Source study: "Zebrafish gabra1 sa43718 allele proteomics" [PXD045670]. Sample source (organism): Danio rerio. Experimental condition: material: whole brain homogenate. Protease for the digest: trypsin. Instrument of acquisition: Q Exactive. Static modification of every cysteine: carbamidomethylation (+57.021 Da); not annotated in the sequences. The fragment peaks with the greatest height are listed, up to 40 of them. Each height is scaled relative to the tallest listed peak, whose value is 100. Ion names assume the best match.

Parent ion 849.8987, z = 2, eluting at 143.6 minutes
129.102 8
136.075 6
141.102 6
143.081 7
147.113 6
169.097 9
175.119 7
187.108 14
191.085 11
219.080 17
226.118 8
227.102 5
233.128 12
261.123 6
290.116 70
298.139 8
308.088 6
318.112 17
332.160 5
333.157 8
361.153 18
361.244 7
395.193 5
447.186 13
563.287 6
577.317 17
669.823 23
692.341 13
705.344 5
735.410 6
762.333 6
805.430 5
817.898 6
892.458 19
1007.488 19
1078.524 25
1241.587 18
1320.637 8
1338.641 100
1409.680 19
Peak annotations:
- y1 +K, 147.11
- y3 +TL, 361.24
- y5 +SE, 577.32
- y6 +D, 692.34
- y7 +L, 805.43
- y8 +S, 892.46
- y9 +D, 1007.49
- y10 +A, 1078.52
- y11 +Y, 1241.59
- y12 +P, 1338.64
- y12++, 669.82
- y13 +A, 1409.68
- y13++, 705.34
- b2 +AA, 143.08
- b3 +M(ox), 290.12
- b4 +A, 361.15
- y1-H2O, 129.10
- y12-H2O, 1320.64
- b3-CH4SO, 226.12
- a4, 333.16
- precursor-CH4SO++, 817.90
- int(AP-CO), 141.10
- int(AP), 169.10
- int(AM(ox)-CO), 191.09
- int(AM(ox)), 219.08
- int(PY-CO), 233.13
- int(PY), 261.12
- int(APY), 332.16
- int(PYAD), 447.19
- immonium Y, 136.08
Proposed sequence: AAM(ox)APYADSLDSETLK
Reliability: 99%
PTMs: oxidation on M3
Theoretical neutral mass: 1697.7818 Da
Mass error: +0.6 ppm
Share of listed intensity explained: 86%
Cleavages seen: 12 of 15
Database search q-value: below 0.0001
Precursor neutral mass: 1697.783 Da
Order taken from the database: S12-E13, T14-L15